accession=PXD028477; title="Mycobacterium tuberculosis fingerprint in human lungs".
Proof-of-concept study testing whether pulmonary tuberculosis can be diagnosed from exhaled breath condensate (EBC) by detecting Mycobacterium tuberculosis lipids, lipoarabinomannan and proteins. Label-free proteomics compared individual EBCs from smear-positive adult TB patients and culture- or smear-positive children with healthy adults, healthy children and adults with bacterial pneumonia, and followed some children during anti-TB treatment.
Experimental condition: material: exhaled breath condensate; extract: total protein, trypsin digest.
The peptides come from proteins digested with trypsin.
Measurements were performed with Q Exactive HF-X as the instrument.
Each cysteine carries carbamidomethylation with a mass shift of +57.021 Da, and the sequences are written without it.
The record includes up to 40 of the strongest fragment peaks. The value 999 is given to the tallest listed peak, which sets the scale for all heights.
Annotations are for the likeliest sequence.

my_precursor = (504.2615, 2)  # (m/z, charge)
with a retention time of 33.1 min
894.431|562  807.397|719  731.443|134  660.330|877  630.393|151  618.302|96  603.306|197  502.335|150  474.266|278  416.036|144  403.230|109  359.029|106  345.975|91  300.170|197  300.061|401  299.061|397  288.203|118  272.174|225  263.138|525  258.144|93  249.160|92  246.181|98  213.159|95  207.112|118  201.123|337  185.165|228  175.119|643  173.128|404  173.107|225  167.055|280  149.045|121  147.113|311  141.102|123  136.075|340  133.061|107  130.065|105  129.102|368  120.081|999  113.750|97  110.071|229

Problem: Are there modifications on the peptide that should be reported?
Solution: No, there is none to report.

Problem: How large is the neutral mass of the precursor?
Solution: The calculation (m/z − 1.00728) × 2 returns 1006.508 Da.

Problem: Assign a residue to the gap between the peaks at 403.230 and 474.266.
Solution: Between the peaks lies a gap of 71.036, matching alanine (A), for which the residue mass is 71.037.

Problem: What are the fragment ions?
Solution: 175.119 = y1, 403.230 = y3, 474.266 = y4, 603.306 = y5, 660.330 = y6, 807.397 = y7, 894.431 = y8, 201.123 = b2, 173.128 = a2, 120.081 = Imm-F

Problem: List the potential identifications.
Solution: LSFGEAVER
P(correct): 0.99

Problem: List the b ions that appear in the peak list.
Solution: b2.

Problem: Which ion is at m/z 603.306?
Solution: It is y5 at m/z 603.306: the last 5 residues (EAVER), charge 1+.